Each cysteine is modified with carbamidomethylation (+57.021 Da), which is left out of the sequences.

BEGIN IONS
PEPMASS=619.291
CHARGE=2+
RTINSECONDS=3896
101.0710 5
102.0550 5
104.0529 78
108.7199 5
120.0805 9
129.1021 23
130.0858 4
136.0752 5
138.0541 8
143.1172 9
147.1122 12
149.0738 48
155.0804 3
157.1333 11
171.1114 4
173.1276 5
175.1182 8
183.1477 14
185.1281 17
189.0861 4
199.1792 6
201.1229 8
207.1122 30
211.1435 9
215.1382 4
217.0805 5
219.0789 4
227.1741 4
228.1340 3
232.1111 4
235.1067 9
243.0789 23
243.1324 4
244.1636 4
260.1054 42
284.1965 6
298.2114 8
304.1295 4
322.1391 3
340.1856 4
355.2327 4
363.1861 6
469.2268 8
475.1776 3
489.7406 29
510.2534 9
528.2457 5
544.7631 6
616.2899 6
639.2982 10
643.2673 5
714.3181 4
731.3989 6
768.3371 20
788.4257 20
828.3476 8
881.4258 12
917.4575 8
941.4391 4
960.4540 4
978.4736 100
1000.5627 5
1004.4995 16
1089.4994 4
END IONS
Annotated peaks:
101.07	imm Q
102.06	imm E
104.05	imm M
120.08	imm F
129.10	y1-18
130.09	y1-17
147.11	y1
183.15	int. PL-28
189.09	int. SE-28
207.11	int. FS-28
211.14	int. PL
215.14	int. LE-28
217.08	int. SE
232.11	a2
235.11	int. FS
243.08	b2-17
243.13	int. LE
260.11	b2
340.19	int. PLE
363.19	y3
469.23	int. PLEE
489.74	y8^2
510.25	y4
544.76	y9-18^2
639.30	y5
768.34	y6
881.43	y7
978.47	y8
1089.50	y9-17
ID: MQPLEEFSEK
ID confidence: very strong
Lower-ranked matches: none found
Elemental formula: C54H84N12O19S
Share of listed intensity explained: 65%
Cleavages seen: 7 of 9
Measured neutral mass: 1236.567 Da
Peptide ends: one end was not made by the enzyme

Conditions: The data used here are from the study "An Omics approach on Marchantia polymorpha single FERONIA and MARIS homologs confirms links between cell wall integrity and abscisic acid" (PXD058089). Species: Marchantia polymorpha. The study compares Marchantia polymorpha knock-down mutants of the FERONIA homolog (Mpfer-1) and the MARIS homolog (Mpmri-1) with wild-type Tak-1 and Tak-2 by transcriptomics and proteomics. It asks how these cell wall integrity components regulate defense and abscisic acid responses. Sample conditions: run type: fraction series; material: thallus with rhizoids; pooled conditions: Tak-1, Tak-2, Mpfer-1, Mpmri-1; extract: strong cation exchange fractionation; fraction: SCX fraction 6. Peptides were produced with trypsin as the protease. MS instrument: Q Exactive Plus | fragmentation: HCD.